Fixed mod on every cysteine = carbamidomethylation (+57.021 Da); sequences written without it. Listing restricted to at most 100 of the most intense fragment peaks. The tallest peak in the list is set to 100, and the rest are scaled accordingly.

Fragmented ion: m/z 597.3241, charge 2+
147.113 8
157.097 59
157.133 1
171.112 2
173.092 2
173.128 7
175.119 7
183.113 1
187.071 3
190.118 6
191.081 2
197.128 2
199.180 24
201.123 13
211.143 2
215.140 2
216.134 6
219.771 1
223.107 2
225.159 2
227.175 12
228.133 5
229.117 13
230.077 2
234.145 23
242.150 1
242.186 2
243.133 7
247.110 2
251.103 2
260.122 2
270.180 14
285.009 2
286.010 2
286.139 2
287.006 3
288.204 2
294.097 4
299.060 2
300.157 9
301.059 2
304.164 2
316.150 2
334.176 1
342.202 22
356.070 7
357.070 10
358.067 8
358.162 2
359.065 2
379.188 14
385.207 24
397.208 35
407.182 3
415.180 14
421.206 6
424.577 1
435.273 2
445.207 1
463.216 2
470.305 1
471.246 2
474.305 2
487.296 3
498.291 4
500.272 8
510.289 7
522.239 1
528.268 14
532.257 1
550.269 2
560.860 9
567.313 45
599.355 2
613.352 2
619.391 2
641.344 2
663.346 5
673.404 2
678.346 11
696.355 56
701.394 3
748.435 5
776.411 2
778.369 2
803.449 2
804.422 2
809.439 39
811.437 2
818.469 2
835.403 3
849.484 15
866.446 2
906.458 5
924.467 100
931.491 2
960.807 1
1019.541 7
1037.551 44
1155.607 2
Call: [+43.0058]-LLDIEGLYSK
Reliability: high
Modified residues: carbamylation on the N-terminus | Chemical formula: C54H88N12O18 | Calculated mass: 1192.6340 Da | Mass error: -0.3 ppm | Share of listed intensity explained: 70% | Measured neutral mass: 1192.634 Da
Peaks accounted for: 147.113 y1, 234.145 y2, 397.208 y3, 510.289 y4, 567.313 y5, 696.355 y6, 809.439 y7, 924.467 y8, 1037.551 y9, 157.097 b1, 270.180 b2, 385.207 b3, 498.291 b4, 216.134 y2-H2O, 678.346 y6-H2O, 906.458 y8-H2O, 1019.541 y9-H2O, 242.186 a2, 171.112 int. GL, 187.071 int. EG, 201.123 int. LD-CO, 215.140 int. IE-CO, 223.107 int. YS-CO, 229.117 int. LD, 243.133 int. IE, 251.103 int. YS, 300.157 int. IEG, 334.176 int. GLY, 342.202 int. LDI, 358.162 int. DIE, 415.180 int. DIEG, 421.206 int. GLYS, 463.216 int. EGLY, 471.246 int. LDIE

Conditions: The sample derives from Homo sapiens. Sample conditions: strain: NB4; material: cells; medium: RPMI-1640; method: label-free nanoLC-MS/MS, Q Exactive, Top10 HCD. Peptides were produced with trypsin as the protease. The experiment used HCD for fragmentation.